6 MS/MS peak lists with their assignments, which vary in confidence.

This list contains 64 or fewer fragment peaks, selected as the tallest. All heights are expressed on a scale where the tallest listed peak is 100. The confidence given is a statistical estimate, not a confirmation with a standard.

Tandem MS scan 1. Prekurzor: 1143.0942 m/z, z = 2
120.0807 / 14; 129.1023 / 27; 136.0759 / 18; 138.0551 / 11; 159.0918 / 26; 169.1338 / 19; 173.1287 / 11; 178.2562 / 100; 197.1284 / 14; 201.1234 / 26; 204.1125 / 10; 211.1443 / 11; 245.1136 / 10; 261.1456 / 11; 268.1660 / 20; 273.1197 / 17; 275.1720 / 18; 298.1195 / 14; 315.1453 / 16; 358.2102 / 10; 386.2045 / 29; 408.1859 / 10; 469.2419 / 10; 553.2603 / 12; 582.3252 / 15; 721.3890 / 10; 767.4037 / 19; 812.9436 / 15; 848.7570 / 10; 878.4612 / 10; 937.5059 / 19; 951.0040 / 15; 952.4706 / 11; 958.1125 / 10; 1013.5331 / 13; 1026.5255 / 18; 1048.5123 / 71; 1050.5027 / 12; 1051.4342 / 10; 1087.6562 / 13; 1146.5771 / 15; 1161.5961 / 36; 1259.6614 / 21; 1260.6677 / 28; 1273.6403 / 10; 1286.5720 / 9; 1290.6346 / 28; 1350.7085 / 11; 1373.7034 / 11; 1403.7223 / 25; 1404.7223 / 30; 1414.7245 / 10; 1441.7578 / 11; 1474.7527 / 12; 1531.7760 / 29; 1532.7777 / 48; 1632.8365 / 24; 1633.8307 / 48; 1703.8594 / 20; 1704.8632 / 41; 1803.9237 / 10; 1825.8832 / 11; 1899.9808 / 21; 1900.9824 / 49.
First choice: LSGQPVATGALELPGPLMAAGALE, carrying a sodium ion in place of a proton (+21.982 Da) at an undetermined site
Confidence in the match: possible, 40%
Explained peaks: {"1532.78": "y(16) M+1", "1704.86": "y(18) M+1", "1404.72": "y(14) M+1", "386.20": "b(4)", "1531.78": "y(16)", "1260.67": "b(13) M+1", "1290.63": "y(13)", "201.12": "b(2)", "1403.72": "y(14)", "1632.84": "y(17)", "1899.98": "y(20)", "1259.66": "b(13)", "1703.86": "y(18)", "268.17": "int PVA", "1026.53": "y(11)", "273.12": "int SGQ", "1146.58": "b(12)", "582.33": "b(6)", "1474.75": "y(15)", "173.13": "a(2)", "261.15": "y(2)", "358.21": "a(4)"}

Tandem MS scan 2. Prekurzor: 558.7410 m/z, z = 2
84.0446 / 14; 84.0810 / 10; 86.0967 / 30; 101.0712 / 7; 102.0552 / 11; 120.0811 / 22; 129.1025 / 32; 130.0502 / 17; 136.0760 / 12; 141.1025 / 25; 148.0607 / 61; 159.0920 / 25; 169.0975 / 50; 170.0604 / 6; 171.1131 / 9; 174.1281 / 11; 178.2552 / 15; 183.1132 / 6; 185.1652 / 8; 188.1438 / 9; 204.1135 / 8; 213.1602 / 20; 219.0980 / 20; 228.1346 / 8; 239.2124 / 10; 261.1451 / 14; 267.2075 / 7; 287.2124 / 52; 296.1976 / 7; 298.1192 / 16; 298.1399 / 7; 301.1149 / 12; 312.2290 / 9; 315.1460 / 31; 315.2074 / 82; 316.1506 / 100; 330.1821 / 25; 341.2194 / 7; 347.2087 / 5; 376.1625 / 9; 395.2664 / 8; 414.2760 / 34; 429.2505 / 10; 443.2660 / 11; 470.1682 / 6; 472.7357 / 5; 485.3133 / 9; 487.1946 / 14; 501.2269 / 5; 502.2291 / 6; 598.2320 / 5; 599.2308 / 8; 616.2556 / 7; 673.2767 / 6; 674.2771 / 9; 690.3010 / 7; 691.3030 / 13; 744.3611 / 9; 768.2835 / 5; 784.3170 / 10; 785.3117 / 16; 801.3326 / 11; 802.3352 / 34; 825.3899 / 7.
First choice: WQWN(deam)GQPAE
Confidence in the match: likely, 65%
Explained peaks: {"316.15": "y(3)", "148.06": "y(1)", "802.34": "y(7)", "315.15": "b(2)", "159.09": "Imm-W", "219.10": "y(2)", "130.05": "y(1)-H2O", "298.12": "b(2)-NH3", "785.31": "y(7)-NH3", "487.19": "int QWN(deam)G", "84.04": "Imm-E-H2O", "301.11": "int N(deam)GQ", "102.06": "Imm-E", "801.33": "b(6)", "599.23": "b(4)-NH3", "298.14": "y(3)-H2O", "616.26": "b(4)", "101.07": "Imm-Q", "673.28": "b(5)", "501.23": "b(3)"}

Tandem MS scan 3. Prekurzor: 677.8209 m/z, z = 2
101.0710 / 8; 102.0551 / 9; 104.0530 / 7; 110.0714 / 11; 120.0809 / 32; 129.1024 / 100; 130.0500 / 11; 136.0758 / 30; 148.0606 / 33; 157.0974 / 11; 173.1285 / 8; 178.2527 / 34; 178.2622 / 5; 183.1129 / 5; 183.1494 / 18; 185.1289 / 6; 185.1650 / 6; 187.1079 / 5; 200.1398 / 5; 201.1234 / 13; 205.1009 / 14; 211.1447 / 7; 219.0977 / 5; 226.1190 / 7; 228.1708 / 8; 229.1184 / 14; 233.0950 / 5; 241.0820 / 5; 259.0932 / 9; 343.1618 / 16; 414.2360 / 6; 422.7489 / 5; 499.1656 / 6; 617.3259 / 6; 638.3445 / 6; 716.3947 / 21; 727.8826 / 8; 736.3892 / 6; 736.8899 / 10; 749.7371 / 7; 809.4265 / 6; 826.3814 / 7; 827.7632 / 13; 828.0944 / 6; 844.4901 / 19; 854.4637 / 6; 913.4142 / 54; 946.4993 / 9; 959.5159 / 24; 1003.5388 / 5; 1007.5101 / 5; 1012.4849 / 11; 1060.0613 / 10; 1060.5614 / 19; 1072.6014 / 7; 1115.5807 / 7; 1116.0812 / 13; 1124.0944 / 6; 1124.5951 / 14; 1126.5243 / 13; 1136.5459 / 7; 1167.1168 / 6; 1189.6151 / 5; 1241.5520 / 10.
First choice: LDNVSTLLEEAE with a sodium ion in place of a proton (+21.982 Da); the site is not settled
Confidence in the match: probable, 90%
Explained peaks: {"913.41": "y(8)", "148.06": "y(1)", "343.16": "b(3)", "229.12": "b(2)", "201.12": "a(2)", "1126.52": "y(10)", "130.05": "y(1)-H2O", "1012.48": "y(9)", "1241.55": "y(11)", "102.06": "Imm-E", "826.38": "y(7)", "1136.55": "b(10)", "499.17": "y(4)", "1007.51": "b(9)", "219.10": "y(2)"}

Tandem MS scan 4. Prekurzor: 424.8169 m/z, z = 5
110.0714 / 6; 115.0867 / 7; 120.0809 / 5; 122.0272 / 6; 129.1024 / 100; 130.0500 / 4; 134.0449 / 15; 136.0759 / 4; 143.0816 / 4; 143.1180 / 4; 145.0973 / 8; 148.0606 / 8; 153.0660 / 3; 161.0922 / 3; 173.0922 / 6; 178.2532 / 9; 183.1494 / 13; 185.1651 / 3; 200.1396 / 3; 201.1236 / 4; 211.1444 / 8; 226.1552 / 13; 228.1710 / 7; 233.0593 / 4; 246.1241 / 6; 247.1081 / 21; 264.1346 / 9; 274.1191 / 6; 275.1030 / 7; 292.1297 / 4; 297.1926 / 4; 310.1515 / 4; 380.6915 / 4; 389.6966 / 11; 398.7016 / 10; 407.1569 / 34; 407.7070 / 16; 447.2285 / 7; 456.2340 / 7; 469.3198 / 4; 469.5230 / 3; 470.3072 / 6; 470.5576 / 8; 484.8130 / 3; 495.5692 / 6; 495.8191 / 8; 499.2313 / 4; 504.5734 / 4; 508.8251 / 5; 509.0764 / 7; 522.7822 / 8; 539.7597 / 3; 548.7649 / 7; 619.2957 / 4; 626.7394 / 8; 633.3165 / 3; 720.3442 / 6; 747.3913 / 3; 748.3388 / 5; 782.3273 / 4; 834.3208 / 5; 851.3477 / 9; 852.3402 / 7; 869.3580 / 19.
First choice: ATHKTSTSPIVKSFNRNEC
Confidence in the match: confident, 99%
Explained peaks: {"869.36": "y(7)", "407.71": "b(8)^2", "398.70": "b(8)-H2O^2", "851.35": "y(7)-H2O", "145.10": "a(2)", "456.23": "b(9)^2", "548.76": "y(9)^2", "447.23": "b(9)-H2O^2", "852.34": "y(7)-NH3", "122.03": "y(1)", "173.09": "b(2)", "110.07": "Imm-H", "120.08": "Imm-F", "310.15": "b(3)", "499.23": "y(8)^2", "233.06": "y(2)-H2O", "782.33": "y(6)", "539.76": "y(9)-H2O^2"}

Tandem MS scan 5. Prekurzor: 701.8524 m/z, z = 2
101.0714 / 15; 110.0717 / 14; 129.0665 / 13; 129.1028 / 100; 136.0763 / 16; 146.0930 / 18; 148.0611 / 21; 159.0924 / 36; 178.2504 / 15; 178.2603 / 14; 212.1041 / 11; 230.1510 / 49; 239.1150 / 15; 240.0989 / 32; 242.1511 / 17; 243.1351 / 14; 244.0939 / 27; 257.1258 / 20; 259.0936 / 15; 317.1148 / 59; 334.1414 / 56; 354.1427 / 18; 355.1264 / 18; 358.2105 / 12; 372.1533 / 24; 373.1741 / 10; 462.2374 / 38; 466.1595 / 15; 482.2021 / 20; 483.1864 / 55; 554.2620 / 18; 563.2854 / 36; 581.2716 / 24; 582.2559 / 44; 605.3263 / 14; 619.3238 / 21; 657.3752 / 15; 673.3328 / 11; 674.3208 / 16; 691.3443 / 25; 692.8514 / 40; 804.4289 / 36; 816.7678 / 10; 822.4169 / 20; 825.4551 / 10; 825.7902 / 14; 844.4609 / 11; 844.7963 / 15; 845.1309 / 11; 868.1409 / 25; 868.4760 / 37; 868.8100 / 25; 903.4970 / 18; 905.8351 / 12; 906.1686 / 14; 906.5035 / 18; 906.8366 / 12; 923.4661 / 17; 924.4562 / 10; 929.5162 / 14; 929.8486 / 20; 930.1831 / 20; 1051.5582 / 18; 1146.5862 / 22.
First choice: QQN(deam)QVLQTKWE
Confidence in the match: confident, 99%
Explained peaks: {"334.14": "y(2)", "483.19": "b(4)-NH3", "230.15": "int TK", "582.26": "b(5)-NH3", "692.85": "prec-H2O^2", "462.24": "y(3)", "159.09": "Imm-W", "563.29": "y(4)", "804.43": "y(6)", "240.10": "b(2)-NH3", "244.09": "int QN(deam)", "691.34": "y(5)", "581.27": "b(5)-H2O", "372.15": "b(3)", "1146.59": "y(9)", "148.06": "y(1)", "619.32": "b(10)-H2O^2", "822.42": "b(7)-H2O", "482.20": "b(4)-H2O", "257.13": "b(2)", "903.50": "y(7)", "1051.56": "b(9)-H2O", "354.14": "b(3)-H2O", "355.13": "b(3)-NH3", "242.15": "int LQ", "923.47": "b(8)-H2O", "674.32": "y(5)-NH3", "101.07": "a(1)", "239.12": "b(2)-H2O", "358.21": "int QTK", "673.33": "y(5)-H2O"}

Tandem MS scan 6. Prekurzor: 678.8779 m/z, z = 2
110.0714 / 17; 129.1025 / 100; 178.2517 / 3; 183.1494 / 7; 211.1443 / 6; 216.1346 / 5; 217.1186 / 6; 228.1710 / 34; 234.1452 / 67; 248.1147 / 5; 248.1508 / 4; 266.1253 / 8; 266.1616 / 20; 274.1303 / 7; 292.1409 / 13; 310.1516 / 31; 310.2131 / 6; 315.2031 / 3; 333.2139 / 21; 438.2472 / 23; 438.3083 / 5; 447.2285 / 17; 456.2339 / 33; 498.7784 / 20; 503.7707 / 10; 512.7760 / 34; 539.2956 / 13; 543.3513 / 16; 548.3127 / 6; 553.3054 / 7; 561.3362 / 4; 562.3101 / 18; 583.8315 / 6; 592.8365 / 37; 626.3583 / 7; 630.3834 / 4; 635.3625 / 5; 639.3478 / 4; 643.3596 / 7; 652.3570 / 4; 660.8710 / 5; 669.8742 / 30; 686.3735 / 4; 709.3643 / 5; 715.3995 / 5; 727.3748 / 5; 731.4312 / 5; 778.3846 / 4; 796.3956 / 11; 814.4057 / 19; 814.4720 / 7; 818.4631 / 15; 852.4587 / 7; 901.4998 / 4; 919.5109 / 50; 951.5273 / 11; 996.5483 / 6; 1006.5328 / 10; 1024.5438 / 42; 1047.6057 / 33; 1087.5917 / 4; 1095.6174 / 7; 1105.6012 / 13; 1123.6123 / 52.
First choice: ATHKTSTSPIVKS
Confidence in the match: confident, 99%
Explained peaks: {"234.15": "y(2)", "1123.61": "b(11)", "919.51": "y(9)", "1024.54": "b(10)", "592.84": "y(11)^2", "228.17": "int VK", "512.78": "b(10)^2", "456.23": "b(9)^2", "1047.61": "y(10)", "310.15": "b(3)", "669.87": "prec-H2O^2", "438.25": "b(4)", "333.21": "y(3)", "266.16": "int HK", "814.41": "b(8)", "562.31": "b(11)^2", "447.23": "b(9)-H2O^2", "110.07": "Imm-H", "543.35": "y(5)", "818.46": "y(8)", "1105.60": "b(11)-H2O", "292.14": "b(3)-H2O", "539.30": "b(5)", "796.40": "b(8)-H2O", "503.77": "b(10)-H2O^2", "1006.53": "b(10)-H2O", "1095.62": "a(11)", "626.36": "b(12)^2", "553.31": "b(11)-H2O^2", "183.15": "int PI-CO", "643.36": "y(12)^2", "211.14": "int PI", "996.55": "a(10)", "310.21": "int PIV", "217.12": "y(2)-NH3", "583.83": "y(11)-H2O^2", "438.31": "int PIVK", "727.37": "b(7)", "216.13": "y(2)-H2O", "731.43": "y(7)", "709.36": "b(7)-H2O", "630.38": "y(6)", "901.50": "y(9)-H2O", "315.20": "y(3)-H2O"}

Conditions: The specimen is from Homo sapiens. Recorded for this sample: material: cell lysate affinity pull-down; extract: anti-HA pull-down. Cleavage enzyme: Glu-C. The measurements used Orbitrap Fusion Lumos as the mass spectrometer and HCD for fragmentation.